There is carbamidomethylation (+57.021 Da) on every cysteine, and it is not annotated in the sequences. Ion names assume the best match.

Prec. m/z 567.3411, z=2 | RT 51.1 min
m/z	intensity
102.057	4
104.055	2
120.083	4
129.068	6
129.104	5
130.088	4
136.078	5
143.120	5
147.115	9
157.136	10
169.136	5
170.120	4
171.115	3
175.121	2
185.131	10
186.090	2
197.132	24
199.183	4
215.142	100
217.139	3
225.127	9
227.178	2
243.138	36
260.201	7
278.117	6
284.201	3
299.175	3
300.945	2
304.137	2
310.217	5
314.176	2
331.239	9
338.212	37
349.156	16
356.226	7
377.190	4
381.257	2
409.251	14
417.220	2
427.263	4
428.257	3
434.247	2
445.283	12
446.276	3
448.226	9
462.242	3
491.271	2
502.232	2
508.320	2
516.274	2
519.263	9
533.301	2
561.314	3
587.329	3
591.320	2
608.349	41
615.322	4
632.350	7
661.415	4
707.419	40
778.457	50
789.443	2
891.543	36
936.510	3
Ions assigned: 147.12 [y1], 260.20 [y2], 331.24 [y3], 445.28 [y4], 608.35 [y5], 707.42 [y6], 778.46 [y7], 891.54 [y8], 446.28 [y8^2], 243.14 [b2], 356.23 [b3], 427.26 [b4], 129.10 [y1-H2O], 130.09 [y1-NH3], 428.26 [y4-NH3], 591.32 [y5-NH3], 225.13 [b2-H2O], 338.21 [b3-H2O], 409.25 [b4-H2O], 508.32 [b5-H2O], 102.06 [a1], 215.14 [a2], 143.12 [internal AV-CO], 157.14 [internal LA-CO], 171.12 [internal AV], 185.13 [internal LA], 186.09 [internal NA], 199.18 [internal IL-CO], 227.18 [internal IL], 278.12 [internal YN], 284.20 [internal LAV], 299.18 [internal NAI], 349.16 [internal YNA], 377.19 [internal VYN], 448.23 [internal AVYN], 462.24 [internal YNAI], 136.08 [Imm-Y]
Putative peptide: EILAVYNAIK
P(correct): 0.99
Modifications: none; Calculated monoisotopic mass: 1132.6492 Da; Explained intensity: 83%; Bonds covered: 8 of 9; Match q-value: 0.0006

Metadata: Sample details: material: bacterial cells; medium: meat simulation medium; time: exponential growth phase. Protease: trypsin. The fragmentation method was HCD, and the measurements were made on Q Exactive HF-X.